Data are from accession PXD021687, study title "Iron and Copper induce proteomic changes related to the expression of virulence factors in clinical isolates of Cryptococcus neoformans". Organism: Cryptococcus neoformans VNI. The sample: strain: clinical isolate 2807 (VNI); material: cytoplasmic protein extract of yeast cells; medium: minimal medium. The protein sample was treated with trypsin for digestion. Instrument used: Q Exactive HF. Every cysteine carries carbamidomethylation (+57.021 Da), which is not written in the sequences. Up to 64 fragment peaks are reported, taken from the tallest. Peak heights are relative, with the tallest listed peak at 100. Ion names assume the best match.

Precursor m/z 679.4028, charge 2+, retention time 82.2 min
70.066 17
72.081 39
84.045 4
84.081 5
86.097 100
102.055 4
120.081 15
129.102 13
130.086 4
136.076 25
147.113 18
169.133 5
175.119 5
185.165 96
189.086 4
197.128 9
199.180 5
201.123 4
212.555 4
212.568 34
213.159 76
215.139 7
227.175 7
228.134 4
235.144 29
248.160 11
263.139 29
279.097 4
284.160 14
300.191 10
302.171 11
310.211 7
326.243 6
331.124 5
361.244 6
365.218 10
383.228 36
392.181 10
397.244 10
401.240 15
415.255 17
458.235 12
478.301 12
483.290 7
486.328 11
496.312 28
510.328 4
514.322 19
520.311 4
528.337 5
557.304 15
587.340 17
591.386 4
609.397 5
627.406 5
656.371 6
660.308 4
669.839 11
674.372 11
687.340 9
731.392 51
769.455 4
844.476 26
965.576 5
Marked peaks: y1+ 147.11, y2+ 248.16, y3+ 361.24, y5+ 587.34, y6+ 674.37, y7+ 731.39, y8+ 844.48, b2+ 213.16, b3+ 300.19, b4+ 401.24, b5+ 514.32, b6+ 627.41, y1-H2O+ 129.10, y1-NH3+ 130.09, b4-H2O+ 383.23, b5-H2O+ 496.31, b6-H2O+ 609.40, a2+ 185.17, a5+ 486.33, ST internal 189.09, TI-H2O internal 197.13, IL-CO internal 199.18, TI internal 215.14, IL internal 227.18, STI-H2O internal 284.16, STI internal 302.17, STIL internal 415.26, imm P 70.07, imm V 72.08, imm E-H2O 84.05, imm K-NH3 84.08, imm L/I 86.10, imm E 102.06
Possible peptides:
1) LVSTILGSPELTK: 0.99
Modifications: none
Calculated mass: 1356.7864 Da
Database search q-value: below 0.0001
Protein: Aspartate aminotransferase (CNAG_06088, J9W2G0)
Location: 325-337
Measured neutral mass: 1356.791 Da
Stretches of unproven order: L1-V2, P9-E10
Another precursor seems to contribute: VYEPVLVVGPER (2+), giving y1+ 175.12, b2+ 263.14, b3+ 392.18, y4+ 458.24, y5+ 557.30, y6+ 656.37, y7+ 769.46, y9+ 965.58